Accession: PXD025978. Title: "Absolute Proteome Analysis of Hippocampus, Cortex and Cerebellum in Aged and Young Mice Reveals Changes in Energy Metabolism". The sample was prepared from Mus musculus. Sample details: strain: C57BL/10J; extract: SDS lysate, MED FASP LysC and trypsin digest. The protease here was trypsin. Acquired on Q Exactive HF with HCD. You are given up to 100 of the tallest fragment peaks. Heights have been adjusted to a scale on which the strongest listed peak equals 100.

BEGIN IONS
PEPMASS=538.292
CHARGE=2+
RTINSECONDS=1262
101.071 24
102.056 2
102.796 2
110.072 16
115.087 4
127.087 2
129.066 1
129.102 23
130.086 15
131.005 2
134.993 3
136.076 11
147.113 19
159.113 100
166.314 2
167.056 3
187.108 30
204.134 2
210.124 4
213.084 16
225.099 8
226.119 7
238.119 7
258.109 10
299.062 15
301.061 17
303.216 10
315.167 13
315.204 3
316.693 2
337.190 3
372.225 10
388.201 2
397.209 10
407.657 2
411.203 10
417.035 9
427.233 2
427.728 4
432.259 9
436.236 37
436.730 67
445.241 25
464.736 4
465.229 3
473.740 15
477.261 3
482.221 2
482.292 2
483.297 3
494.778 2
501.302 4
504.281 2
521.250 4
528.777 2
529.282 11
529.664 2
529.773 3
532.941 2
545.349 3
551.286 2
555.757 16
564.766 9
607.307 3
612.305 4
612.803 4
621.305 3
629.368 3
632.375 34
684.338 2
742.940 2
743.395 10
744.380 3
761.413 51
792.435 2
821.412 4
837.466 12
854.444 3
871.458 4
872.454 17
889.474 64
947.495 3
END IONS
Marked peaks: 147.113 -> y1 | 303.216 -> y2 | 432.259 -> y3 | 545.349 -> y4 | 632.375 -> y5 | 316.693 -> y5^2 | 761.413 -> y6 | 889.474 -> y7 | 445.241 -> y7^2 | 494.778 -> y8^2 | 187.108 -> b2 | 315.167 -> b3 | 465.229 -> b8^2 | 129.102 -> y1-H2O | 130.086 -> y1-NH3 | 743.395 -> y6-H2O | 744.380 -> y6-NH3 | 871.458 -> y7-H2O | 872.454 -> y7-NH3 | 436.236 -> y7-H2O^2 | 436.730 -> y7-NH3^2 | 159.113 -> a2 | 529.282 -> precursor-H2O^2 | 529.773 -> precursor-NH3^2 | 258.109 -> internal-QE | 101.071 -> Imm-Q | 102.056 -> Imm-E
Top hit: SVQESLERK (prob. 0.99)
PTMs: none | Elemental formula: C44H78N14O17 | Monoisotopic mass: 1074.5669 Da | Matched intensity: 67% | Bond coverage: 8 of 8 | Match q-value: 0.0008 | From protein: Glutamate dehydrogenase 1, mitochondrial (Glud1, P26443) | Residues: 469-477 | Species: Mus musculus | Neutral mass: 1074.569 Da